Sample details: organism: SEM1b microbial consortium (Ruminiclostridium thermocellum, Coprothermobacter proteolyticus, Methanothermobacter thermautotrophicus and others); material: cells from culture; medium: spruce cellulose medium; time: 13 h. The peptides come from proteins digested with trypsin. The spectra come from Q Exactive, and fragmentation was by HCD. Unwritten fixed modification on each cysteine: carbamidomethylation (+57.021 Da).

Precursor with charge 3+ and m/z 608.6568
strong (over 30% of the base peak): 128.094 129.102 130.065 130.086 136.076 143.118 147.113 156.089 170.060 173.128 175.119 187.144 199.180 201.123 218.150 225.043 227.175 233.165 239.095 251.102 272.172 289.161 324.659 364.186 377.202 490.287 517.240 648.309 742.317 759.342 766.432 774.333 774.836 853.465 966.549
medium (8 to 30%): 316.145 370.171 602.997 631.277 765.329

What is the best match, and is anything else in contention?
NPTGFNQVLSYLLTEK (high, 99%)

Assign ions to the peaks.
- y1-18, 129.102
- y1-17, 130.086
- imm Y, 136.076
- y1, 147.113
- int. LSY, 364.186
- b4, 370.171
- y3, 377.202
- y4, 490.287
- b5, 517.240
- b6, 631.277
- b7-17, 742.317
- b7, 759.342
- y6, 766.432
- y7, 853.465
- y8, 966.549

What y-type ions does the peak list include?
y1, y3, y4, y6, y7 and y8.

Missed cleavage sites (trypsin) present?
It has none.